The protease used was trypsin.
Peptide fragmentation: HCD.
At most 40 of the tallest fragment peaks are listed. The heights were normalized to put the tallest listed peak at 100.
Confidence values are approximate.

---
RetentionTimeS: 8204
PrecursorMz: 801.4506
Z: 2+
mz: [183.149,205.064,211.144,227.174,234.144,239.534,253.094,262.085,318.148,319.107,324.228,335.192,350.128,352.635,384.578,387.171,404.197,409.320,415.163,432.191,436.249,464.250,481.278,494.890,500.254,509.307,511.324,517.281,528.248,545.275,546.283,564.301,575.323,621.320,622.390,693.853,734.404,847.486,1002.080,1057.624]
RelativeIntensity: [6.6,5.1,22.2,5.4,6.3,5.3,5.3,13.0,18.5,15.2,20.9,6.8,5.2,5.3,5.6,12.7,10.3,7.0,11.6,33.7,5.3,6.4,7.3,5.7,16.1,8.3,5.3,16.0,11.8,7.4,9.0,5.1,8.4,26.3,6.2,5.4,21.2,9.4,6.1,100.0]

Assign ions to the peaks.
234.144 [y(2) +SK], 335.192 [y(3) +T], 564.301 [y(6) +GAT], 621.320 [y(7) +G], 734.404 [y(8) +I], 847.486 [y(9) +I], 1057.624 [y(11) +PL], 318.148 [b(3) +LGM[Oxidation]], 432.191 [b(4) +N], 545.275 [b(5) +I], 546.283 [y(6)-H2O], 415.163 [b(4)-NH3], 481.278 [b(5)-CH4SO], 528.248 [b(5)-NH3], 404.197 [a(4)], 517.281 [a(5)], 183.149 [internal IP-CO], 205.064 [internal GM[Oxidation]], 211.144 [internal IP], 227.174 [internal LI], 262.085 [internal M[Oxidation]N], 319.107 [internal GM[Oxidation]N], 324.228 [internal IPL]

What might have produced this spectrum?
LGM[Oxidation]NIPLIIGGATTSK
Estimated probability: 99%

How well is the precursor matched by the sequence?
Error in ppm: +0.5 (calculated m/z 801.4502).